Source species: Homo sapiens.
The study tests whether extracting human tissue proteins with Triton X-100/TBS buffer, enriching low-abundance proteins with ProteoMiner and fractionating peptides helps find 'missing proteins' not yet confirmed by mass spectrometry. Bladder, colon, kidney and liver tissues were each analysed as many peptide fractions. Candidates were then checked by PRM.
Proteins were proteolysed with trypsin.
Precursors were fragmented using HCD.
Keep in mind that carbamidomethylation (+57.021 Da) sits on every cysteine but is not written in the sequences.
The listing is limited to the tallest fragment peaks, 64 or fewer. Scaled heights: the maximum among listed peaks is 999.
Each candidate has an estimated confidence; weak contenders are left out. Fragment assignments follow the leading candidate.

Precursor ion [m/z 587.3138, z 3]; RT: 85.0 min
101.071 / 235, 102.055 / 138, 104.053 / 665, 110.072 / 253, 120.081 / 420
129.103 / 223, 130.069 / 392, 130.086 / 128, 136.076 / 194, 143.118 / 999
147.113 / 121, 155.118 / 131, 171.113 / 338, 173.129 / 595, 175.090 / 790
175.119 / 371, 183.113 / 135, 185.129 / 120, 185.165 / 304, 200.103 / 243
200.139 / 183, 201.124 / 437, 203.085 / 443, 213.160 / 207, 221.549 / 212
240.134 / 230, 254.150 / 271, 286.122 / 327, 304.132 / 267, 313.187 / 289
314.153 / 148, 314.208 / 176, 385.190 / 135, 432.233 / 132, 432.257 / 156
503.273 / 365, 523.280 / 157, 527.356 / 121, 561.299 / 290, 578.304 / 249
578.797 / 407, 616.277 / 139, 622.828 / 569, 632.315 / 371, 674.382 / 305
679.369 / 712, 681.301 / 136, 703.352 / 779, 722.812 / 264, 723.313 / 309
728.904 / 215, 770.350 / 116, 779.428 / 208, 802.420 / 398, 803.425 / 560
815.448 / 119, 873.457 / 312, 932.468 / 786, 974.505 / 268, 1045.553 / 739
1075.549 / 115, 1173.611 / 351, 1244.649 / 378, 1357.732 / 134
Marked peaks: 175.090 a_2+ | 932.468 y_7+ | 1045.553 y_8+ | 679.369 y_11++ | 104.053 imm M | 173.129 int. TV-CO | 622.828 y_10++ | 803.425 y_6+ | 203.085 b_2+ | 201.124 int. TV | 578.797 y_9-NH3++ | 1244.649 y_10+ | 175.119 y_1+ | 1173.611 y_9+ | 286.122 b_3-H2O+ | 674.382 y_5+ | 185.165 int. VL-CO | 561.299 y_4+ | 313.187 int. LAQ | 304.132 b_3+ | 578.304 y_9-H2O++ | 200.103 int. AQ | 101.071 imm Q | 779.428 y_13++ | 213.160 int. VL | 314.208 int. TVL | 523.280 y_8++ | 432.257 y_3+ | 102.055 imm E | 183.113 int. TV-H2O | 385.190 b_4-H2O+ | 1357.732 y_11+ | 185.129 int. LA
Candidates, best first:
1. MATVLAQLEEIEKER: 99%
Calculated mass: 1758.9186 Da
Cleavages seen: 12 of 14
Taxon: Homo sapiens
Observed mass: 1758.920 Da